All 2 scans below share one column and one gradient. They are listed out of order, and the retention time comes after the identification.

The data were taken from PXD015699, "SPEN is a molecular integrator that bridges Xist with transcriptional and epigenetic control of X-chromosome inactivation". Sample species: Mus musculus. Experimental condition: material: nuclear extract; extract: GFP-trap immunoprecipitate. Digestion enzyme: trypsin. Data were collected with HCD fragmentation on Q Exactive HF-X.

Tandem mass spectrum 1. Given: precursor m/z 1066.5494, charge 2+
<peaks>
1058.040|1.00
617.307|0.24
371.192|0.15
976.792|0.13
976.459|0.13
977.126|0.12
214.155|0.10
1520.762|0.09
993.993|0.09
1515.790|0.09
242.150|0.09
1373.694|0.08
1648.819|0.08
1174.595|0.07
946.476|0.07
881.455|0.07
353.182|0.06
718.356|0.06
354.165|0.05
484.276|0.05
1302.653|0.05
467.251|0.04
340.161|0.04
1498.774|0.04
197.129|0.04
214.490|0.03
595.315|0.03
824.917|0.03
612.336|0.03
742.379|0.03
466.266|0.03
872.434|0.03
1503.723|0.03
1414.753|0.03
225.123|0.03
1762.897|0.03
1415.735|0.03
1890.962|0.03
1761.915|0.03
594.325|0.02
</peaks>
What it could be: {"QIEIQFAQGDRKTPNQMK": "99%"}
Annotated peaks: 1058.040 (parent-NH3++) | 617.307 (y5+) | 371.192 (b3+) | 214.155 (a2+) | 1520.762 (y13+) | 1515.790 (b13+) | 242.150 (b2+) | 1373.694 (y12+) | 1648.819 (y14+) | 1174.595 (y10+) | 881.455 (y15++) | 353.182 (b3-H2O+) | 718.356 (y6+) | 354.165 (b3-NH3+) | 484.276 (b4+) | 1302.653 (y11+) | 467.251 (b4-NH3+) | 340.161 (internal-PNQ) | 1498.774 (b13-NH3+) | 824.917 (y14++) | 612.336 (b5+) | 742.379 (b6-NH3+) | 466.266 (b4-H2O+) | 1503.723 (y13-NH3+) | 1414.753 (b12+) | 225.123 (b2-NH3+) | 1890.962 (y16+) | 1761.915 (y15+) | 594.325 (b5-H2O+)
Recorded at 38.6 min

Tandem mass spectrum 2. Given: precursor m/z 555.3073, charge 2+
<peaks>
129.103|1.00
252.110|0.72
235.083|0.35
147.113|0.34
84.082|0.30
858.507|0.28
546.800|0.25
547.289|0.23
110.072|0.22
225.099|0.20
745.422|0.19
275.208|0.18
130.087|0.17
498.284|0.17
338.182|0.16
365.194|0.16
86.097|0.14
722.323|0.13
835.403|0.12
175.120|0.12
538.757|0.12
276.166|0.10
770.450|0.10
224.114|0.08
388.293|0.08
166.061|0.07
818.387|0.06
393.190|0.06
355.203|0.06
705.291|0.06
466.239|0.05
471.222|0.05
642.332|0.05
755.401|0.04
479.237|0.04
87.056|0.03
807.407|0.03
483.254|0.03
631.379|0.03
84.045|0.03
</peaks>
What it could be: {"NHINNELKK": "99%"}
Annotated peaks: 129.103 (y1-H2O+) | 252.110 (b2+) | 235.083 (b2-NH3+) | 147.113 (y1+) | 84.082 (Imm-K-NH3) | 858.507 (y7+) | 546.800 (parent-NH3++) | 110.072 (Imm-H) | 745.422 (y6+) | 275.208 (y2+) | 130.087 (y1-NH3+) | 498.284 (y8++) | 365.194 (b3+) | 86.097 (Imm-L/I) | 722.323 (b6+) | 835.403 (b7+) | 224.114 (a2+) | 388.293 (y3+) | 818.387 (b7-NH3+) | 705.291 (b6-NH3+) | 471.222 (internal-INNE) | 479.237 (b4+) | 87.056 (a1+) | 807.407 (a7+) | 631.379 (y5+) | 84.045 (Imm-E-H2O)
Recorded at 17.4 min